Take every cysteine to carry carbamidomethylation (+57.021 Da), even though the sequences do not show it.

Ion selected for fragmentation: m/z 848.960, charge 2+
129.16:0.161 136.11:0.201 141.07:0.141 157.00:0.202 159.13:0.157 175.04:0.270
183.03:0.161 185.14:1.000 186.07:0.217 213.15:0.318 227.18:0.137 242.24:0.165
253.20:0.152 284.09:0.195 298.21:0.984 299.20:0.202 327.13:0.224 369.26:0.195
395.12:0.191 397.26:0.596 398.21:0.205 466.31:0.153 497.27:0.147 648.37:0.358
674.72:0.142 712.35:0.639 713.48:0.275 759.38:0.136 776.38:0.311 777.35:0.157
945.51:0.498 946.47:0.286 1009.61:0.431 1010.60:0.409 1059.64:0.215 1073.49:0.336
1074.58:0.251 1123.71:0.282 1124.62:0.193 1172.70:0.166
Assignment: AIIVLNPAEPPM[Oxidation]IM[Oxidation]R (fairly confident)
Mods: oxidation on M12 and oxidation on M14
Formula: C75H129N19O21S2
Explained intensity: 41%
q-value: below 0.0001
Organism: Mycolicibacterium smegmatis
Neutral mass: 1695.905 Da
Order not shown by the fragments: A1-I2, L5-N6, P7-E9, P10-M14
Peak identities: 185.14 is b2 | 298.21 is b3 | 397.26 is b4 | 1073.49 is y9 | 776.38 is y6 | 175.04 is y1 | 1074.58 is y9+i | 398.21 is b4+i | 157.00 is y1-H2O or a2 | 369.26 is a4 | 777.35 is y6+i | 759.38 is y6-NH3

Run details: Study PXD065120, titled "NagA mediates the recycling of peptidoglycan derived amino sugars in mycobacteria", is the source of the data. Sample source (organism): Mycolicibacterium smegmatis. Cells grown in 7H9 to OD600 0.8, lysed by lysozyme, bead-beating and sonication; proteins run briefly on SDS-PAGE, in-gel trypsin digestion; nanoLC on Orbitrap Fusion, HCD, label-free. Conditions of this sample: material: whole cells; medium: Middlebrook 7H9; time: mid-exponential phase (OD600 0.8); genotype: nagA deletion mutant. The peptides result from digestion with trypsin. The mass spectrometer was Orbitrap Fusion. Expect fragment mass errors of up to 0.5 m/z.